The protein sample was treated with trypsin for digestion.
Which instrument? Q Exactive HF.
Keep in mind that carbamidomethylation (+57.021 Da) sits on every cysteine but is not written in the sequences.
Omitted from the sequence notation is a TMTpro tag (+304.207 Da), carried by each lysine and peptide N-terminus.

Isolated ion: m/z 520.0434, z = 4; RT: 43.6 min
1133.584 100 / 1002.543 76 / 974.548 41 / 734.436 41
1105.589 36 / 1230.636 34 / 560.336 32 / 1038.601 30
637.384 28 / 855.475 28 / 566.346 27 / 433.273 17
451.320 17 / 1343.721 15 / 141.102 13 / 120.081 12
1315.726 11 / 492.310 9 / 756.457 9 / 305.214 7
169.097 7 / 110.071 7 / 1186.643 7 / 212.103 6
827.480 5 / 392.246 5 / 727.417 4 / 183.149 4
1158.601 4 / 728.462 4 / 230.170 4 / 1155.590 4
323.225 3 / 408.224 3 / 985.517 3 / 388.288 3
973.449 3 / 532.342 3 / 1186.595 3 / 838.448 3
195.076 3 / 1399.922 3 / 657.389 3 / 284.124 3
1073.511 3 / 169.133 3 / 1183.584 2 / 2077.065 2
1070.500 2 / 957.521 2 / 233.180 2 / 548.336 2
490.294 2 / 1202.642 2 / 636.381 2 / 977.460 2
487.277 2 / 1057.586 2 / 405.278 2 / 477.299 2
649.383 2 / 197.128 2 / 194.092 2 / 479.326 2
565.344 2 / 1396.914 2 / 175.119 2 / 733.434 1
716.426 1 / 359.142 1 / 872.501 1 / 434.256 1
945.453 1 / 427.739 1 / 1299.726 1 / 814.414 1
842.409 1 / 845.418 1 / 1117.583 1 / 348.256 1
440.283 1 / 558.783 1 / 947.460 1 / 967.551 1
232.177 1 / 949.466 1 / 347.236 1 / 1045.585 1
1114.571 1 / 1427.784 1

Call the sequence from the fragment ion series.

The precursor at m/z 520.0434, charge 4+, has a neutral mass of 2076.144 Da.

Take water plus a proton (19.018) as the start and read the y series from the C-terminus:
y1 451.320: +432.302 = K(+304.21)
y2 566.346: +115.026 = D
y3 637.384: +71.038 = A
y4 734.436: +97.052 = P
What remains between the final y ion and the whole peptide (MH+)? 1342.72 = a stretch that the mass alone does not identify

b series, read from the N-terminus, starting from a proton (1.007):
b ion 727.417: +726.410 = a stretch that the mass alone does not identify
b ion 855.475: +128.058 = Q
b ion 1002.543: +147.068 = F
b ion 1133.584: +131.041 = M
b ion 1230.636: +97.052 = P
b ion 1343.721: +113.085 = L/I

That gives <726.410>QFMPLPADK; these steps do not settle the rest. L = Leu or Ile.

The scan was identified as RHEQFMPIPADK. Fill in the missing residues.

The gap of 726.410 is [TMTpro]-RHE, calculated 726.410.
Peptide mass: 2076.144 Da (calculated).

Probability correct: 0.99
Peak annotations:
| m/z | ion |
|---|---|
| 451.320 | y1 |
| 566.346 | y2 |
| 637.384 | y3 |
| 734.436 | y4 |
| 727.417 | b3 |
| 855.475 | b4 |
| 1002.543 | b5 |
| 1133.584 | b6 |
| 1230.636 | b7 |
| 1343.721 | b8 |
| 548.336 | y2-18 |
| 716.426 | y4-18 |
| 838.448 | b4-17 |
| 985.517 | b5-17 |
| 558.783 | b6-17^2 |
| 827.480 | a4 |
| 974.548 | a5 |
| 1105.589 | a6 |
| 1202.642 | a7 |
| 1315.726 | a8 |
| 141.102 | internal-PA-28 |
| 169.097 | internal-PA |
| 284.124 | internal-PAD |
| 110.071 | Imm-H |
| 120.081 | Imm-F |
| 305.214 | whole tag |